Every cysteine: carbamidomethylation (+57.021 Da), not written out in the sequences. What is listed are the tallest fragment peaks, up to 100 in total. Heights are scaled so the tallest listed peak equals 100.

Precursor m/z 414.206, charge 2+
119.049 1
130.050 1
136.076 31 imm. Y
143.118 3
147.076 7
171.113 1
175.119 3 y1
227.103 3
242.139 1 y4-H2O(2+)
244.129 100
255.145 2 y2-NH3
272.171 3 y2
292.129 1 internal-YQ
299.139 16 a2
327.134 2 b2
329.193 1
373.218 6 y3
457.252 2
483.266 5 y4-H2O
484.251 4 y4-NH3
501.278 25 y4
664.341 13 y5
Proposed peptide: YYQTPR 99%
Mods: none; Elemental formula: C38H54N10O11; Explained intensity: 48%; Bond coverage: 5 of 5; Protein match: Ubiquitin-like-conjugating enzyme ATG3 (ATG3, Q9NT62); Residues: 209-214; Precursor neutral mass: 826.397 Da; Stretches of unproven order: none

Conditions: Taxonomy: Homo sapiens. Proteins were cut into peptides with trypsin. MS2 fragmentation method: HCD.